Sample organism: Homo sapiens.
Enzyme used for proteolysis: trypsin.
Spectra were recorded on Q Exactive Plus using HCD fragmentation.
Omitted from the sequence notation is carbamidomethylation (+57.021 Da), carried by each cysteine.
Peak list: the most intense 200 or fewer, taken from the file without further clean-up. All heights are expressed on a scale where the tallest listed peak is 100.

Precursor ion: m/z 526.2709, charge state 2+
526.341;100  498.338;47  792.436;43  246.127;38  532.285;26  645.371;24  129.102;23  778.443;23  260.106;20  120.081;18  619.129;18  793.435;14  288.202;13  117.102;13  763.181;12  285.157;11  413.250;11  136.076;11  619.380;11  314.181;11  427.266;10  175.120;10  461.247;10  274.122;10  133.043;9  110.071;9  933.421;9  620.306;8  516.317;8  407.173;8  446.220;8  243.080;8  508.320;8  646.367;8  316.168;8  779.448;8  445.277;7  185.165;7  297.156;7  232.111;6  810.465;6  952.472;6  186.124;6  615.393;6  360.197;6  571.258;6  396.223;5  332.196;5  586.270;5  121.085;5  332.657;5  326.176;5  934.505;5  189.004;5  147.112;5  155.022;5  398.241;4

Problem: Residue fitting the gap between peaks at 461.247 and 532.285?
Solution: Peak-to-peak difference 71.038; matches alanine (A), residue mass 71.037.

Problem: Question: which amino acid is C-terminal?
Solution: Residue: arginine (R).

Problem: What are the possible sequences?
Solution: VCFLATGAGR (99%)

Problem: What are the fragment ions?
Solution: 175.120 is y1 +R; 360.197 is y4 +GAG; 461.247 is y5 +T; 532.285 is y6 +A; 645.371 is y7 +L; 792.436 is y8 +F; 952.472 is y9 +C; 260.106 is b2 +VC; 407.173 is b3 +F; 314.181 is y7-H2O 2+; 232.111 is a2; 332.196 is FLA internal; 120.081 is immonium F; 133.043 is immonium C(cam); 121.085 is immonium F 13C; 793.435 is y8 13C

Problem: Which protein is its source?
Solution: Centromere protein M (CENPM, Q9NSP4), residues 97 to 106.

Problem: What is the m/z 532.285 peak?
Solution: The signal at m/z 532.285 is annotated y6: the last 6 residues (ATGAGR), charge 1+.